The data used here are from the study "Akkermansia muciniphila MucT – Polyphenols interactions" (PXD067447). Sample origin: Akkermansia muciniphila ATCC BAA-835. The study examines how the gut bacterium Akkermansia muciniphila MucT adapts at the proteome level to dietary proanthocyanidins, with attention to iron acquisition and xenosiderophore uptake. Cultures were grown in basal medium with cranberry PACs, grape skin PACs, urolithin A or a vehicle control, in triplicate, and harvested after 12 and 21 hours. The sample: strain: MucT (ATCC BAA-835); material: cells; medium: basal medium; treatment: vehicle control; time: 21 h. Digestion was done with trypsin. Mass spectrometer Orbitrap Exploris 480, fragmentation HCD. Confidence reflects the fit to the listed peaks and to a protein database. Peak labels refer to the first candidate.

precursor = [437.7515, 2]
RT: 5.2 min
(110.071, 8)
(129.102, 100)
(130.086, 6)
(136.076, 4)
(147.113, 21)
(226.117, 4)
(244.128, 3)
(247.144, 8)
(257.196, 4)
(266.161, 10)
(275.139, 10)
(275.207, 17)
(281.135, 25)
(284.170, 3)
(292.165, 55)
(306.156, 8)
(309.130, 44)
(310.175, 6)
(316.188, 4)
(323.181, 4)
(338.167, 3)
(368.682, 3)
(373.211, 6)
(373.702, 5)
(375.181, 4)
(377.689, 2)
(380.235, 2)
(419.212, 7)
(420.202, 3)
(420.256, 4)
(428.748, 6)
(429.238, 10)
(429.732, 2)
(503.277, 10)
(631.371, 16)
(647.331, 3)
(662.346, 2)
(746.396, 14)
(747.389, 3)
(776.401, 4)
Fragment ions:
m/z 375.181: y3 +CPR
m/z 503.277: y4 +K
m/z 631.371: y5 +K
m/z 316.188: y5^2
m/z 746.396: y6 +D
m/z 373.702: y6^2
m/z 244.128: b2 +KD
m/z 226.117: b2-H2O
m/z 428.748: parent-H2O^2
m/z 429.238: parent-NH3^2
Top candidate: KDKKCPR
Estimated probability: 99%
Mods: none
Elemental formula: C36H67N13O10S
Precursor mass error: +3.4 ppm
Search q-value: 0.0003
Taxon: Akkermansia muciniphila
Precursor neutral mass: 873.488 Da
Residues the ladder does not order: C5-R7